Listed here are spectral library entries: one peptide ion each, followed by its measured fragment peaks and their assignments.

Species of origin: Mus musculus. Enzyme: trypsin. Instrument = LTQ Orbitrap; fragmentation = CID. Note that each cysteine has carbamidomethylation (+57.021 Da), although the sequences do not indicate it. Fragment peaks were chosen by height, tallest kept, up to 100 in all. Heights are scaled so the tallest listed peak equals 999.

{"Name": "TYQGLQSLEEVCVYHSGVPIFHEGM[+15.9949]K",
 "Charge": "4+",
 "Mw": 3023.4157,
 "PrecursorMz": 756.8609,
 "moz": [920.774, 878.088, 691.083, 691.334, 690.833, 915.101, 686.580, 821.386, 778.701, 686.830, 815.714, 487.741, 237.123, 686.330, 974.475, 914.771, 859.081, 711.995, 1067.489, 888.913, 563.282, 265.118, 815.383, 732.100, 393.176, 1025.980, 545.271, 731.599, 731.848, 1017.474, 703.872, 1167.547, 703.371, 748.354, 1107.549, 834.688, 682.324, 1002.968, 748.603, 706.326, 682.075, 872.084, 834.938, 1016.973, 592.944, 626.301, 741.604, 976.949, 669.316, 938.446, 808.898, 727.020, 742.861, 750.024, 809.712, 877.427, 450.197, 673.329, 617.270, 834.437, 677.831, 830.395, 839.903, 764.338, 759.865, 855.717, 726.599, 625.967, 726.349, 899.776, 897.413, 614.056, 733.866, 909.098, 668.982, 743.846, 736.369, 726.099, 818.071, 1149.542, 857.421, 748.103, 459.267, 535.287, 778.374, 733.830, 747.853, 839.405, 734.594, 800.387, 1000.544, 976.445, 864.406, 744.101, 893.924, 705.930, 528.245, 856.385, 749.690, 432.187],
 "abundance": [999, 630, 621, 609, 358, 332, 239, 231, 226, 160, 158, 145, 116, 107, 100, 92, 84, 81, 77, 71, 70, 67, 66, 61, 54, 51, 47, 47, 44, 41, 41, 39, 37, 36, 35, 35, 34, 34, 33, 32, 30, 30, 30, 29, 27, 27, 25, 25, 25, 24, 24, 24, 23, 23, 23, 23, 23, 22, 22, 21, 21, 20, 20, 20, 20, 20, 20, 19, 19, 19, 19, 18, 18, 18, 18, 18, 17, 17, 17, 17, 17, 17, 17, 17, 17, 16, 16, 16, 16, 16, 15, 15, 15, 15, 15, 14, 14, 14, 14, 14],
 "label": ["y24+++", "y23+++", "y24++++ M+1", "b6+", "y24++++", "", "", "y21+++", "y20+++", "", "", "y8++", "a2+", "", "y8+", "", "y22+++", "y18+++", "y18++", "y15++", "b5+", "b2+", "", "y25++++ M+2", "b3+", "b18++", "b5-H2O+", "y25++++", "y25++++ M+1", "b18-NH3++", "", "y20++", "", "", "", "", "", "y17++", "", "", "", "", "", "b18-H2O++", "y15+++", "y16+++ M+1", "", "b17++ M+1", "y12-NH3++", "y16++", "y14++", "", "", "y19+++ M+1", "", "y7+", "b4+", "b6-H2O+", "y5+", "", "y12++", "", "", "y6+", "", "", "", "y16+++", "", "", "", "", "", "", "y17+++", "", "", "", "", "b10+", "", "", "", "a5+", "b7+", "", "", "", "", "y14-NH3++", "", "b17++", "", "", "", "", "", "", "y19+++", "b4-H2O+"]}
Match confidence: 0.99

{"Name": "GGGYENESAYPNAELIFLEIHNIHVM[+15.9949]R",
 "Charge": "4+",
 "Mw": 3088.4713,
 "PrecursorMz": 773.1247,
 "moz": [688.034, 1031.547, 742.389, 712.876, 1028.394, 795.078, 690.236, 662.024, 711.047, 825.960, 865.331, 983.525, 992.533, 1113.079, 737.709, 707.262, 919.455, 890.481, 1011.371, 876.107, 1010.384, 925.999, 699.590, 639.342, 699.841, 848.306, 983.021, 737.921, 561.193, 1015.049, 737.419, 1192.114, 446.735, 751.982, 932.452, 847.321, 464.177, 830.294, 832.423, 919.120, 582.800, 1148.598, 1072.062, 716.622, 307.139, 838.092, 1014.548, 730.609, 522.243, 716.872, 757.375, 752.182, 1439.568, 913.453, 764.366, 794.294, 682.361, 1066.067, 1023.036, 744.864, 737.378, 655.767, 752.382, 777.268, 518.279, 745.115, 922.468, 578.220, 558.281, 730.860, 1425.772, 759.369, 757.626, 412.182, 989.012, 870.104, 446.166, 689.252, 672.225, 436.182, 954.130, 833.372, 999.549, 758.870, 789.407, 776.284, 864.431, 924.452, 696.691, 748.580, 565.225, 732.372, 418.172, 1057.563, 785.408, 533.198, 760.110, 809.161, 831.173, 759.024],
 "abundance": [999, 916, 545, 317, 265, 229, 205, 199, 188, 176, 161, 149, 138, 131, 116, 112, 109, 104, 91, 90, 90, 88, 82, 81, 80, 78, 73, 72, 71, 70, 68, 68, 67, 64, 63, 63, 61, 59, 59, 58, 57, 54, 54, 51, 49, 46, 46, 45, 44, 43, 43, 40, 39, 39, 39, 39, 38, 38, 37, 36, 36, 35, 35, 34, 34, 34, 33, 33, 33, 33, 33, 33, 32, 30, 29, 29, 28, 28, 27, 27, 27, 25, 25, 25, 25, 25, 25, 25, 24, 24, 24, 24, 24, 23, 23, 23, 23, 22, 21, 21],
 "label": ["y17+++", "y17++", "y18+++", "y11++", "b10+", "y20+++", "b7-NH3+", "", "", "y13++", "b9+", "y16++ M+1", "", "y18++", "", "b7+", "y23+++ M+1", "y14++", "b10-NH3+", "y22+++", "b10-H2O+", "y15++", "", "y10++", "", "b9-NH3+", "y16++", "", "b6-NH3+", "", "", "y20++", "", "", "", "b9-H2O+", "b5+", "", "", "y23+++", "y9++", "y19++", "", "", "", "y21+++", "", "", "", "", "", "", "b14+", "", "", "b8+", "", "", "y17-NH3++", "", "", "", "", "b8-NH3+", "y8++", "", "y7+", "b6+", "y4+", "", "", "", "", "internal-PNAE", "", "", "b5-H2O+", "b7-H2O+", "", "a5+", "", "", "y17-CH4SO++", "y26++++", "", "b8-H2O+", "", "", "", "", "", "", "", "", "y6+", "", "", "", "", ""]}
Match confidence: 0.99

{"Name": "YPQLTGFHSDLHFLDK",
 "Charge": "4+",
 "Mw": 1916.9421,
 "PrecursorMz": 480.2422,
 "moz": [585.632, 439.476, 386.720, 573.762, 547.608, 439.726, 547.277, 591.284, 522.290, 603.806, 553.280, 510.595, 462.208, 261.122, 487.749, 597.287, 492.231, 579.628, 233.127, 708.846, 556.278, 595.293, 765.388, 231.075, 536.930, 410.710, 658.323, 410.960, 330.178, 371.188, 375.222, 698.833, 439.220, 466.225, 551.777, 603.306, 541.274, 251.149, 527.933, 630.305, 564.757, 515.247, 226.118, 435.221, 434.973, 626.328, 502.264, 456.893, 415.212, 804.891, 617.303, 563.601, 645.260, 639.986, 807.401, 869.376, 573.954, 136.075, 660.333, 261.649, 659.349, 389.180, 758.344, 415.463, 542.934, 616.306, 747.853, 452.333, 411.870, 504.591, 262.139, 434.699, 565.627, 820.905, 391.202, 594.794, 369.201, 147.112, 445.220, 974.490, 635.794, 566.295, 339.201, 483.225, 544.213, 672.311, 552.943, 458.736, 684.836, 560.327, 199.180, 644.338, 147.044, 397.218, 516.613, 692.336],
 "abundance": [999, 843, 741, 741, 603, 529, 398, 307, 224, 182, 129, 118, 108, 97, 96, 91, 90, 86, 85, 83, 83, 75, 69, 69, 68, 68, 56, 50, 50, 49, 47, 47, 46, 45, 45, 44, 42, 42, 38, 38, 34, 34, 32, 32, 27, 27, 26, 24, 24, 24, 22, 22, 22, 21, 21, 21, 21, 20, 20, 20, 20, 19, 19, 19, 19, 18, 18, 17, 17, 17, 17, 17, 17, 16, 16, 16, 16, 14, 14, 14, 13, 13, 12, 12, 12, 11, 11, 11, 11, 11, 11, 11, 10, 10, 10, 10],
 "label": ["y15+++", "y15++++", "y6++", "b10++", "", "y15++++ M+1", "y9-H2O++", "b15+++", "y4+", "", "y14+++", "y13+++", "", "b2+", "y8++", "", "", "", "a2+", "y12++", "y9++", "", "y13++", "", "", "", "y11++", "", "y5++", "y9+++", "y3+", "b12++", "y11+++", "b12+++", "", "b5+", "", "internal-LH", "", "b11++", "b10-H2O++", "b13+++", "internal-PQ", "", "", "", "b4+", "", "y14++++", "", "", "", "", "precursor+++", "b7+", "", "", "Y immonium", "b6+", "y4++", "y5+", "b3+", "", "y14++++ M+1", "", "", "", "", "", "", "y2+", "", "", "y14-NH3++", "", "", "", "y1+", "", "y8+", "", "", "internal-PQL", "", "", "", "b14+++", "", "", "", "", "internal-PQLTGF", "", "", "", ""]}
Match confidence: 0.99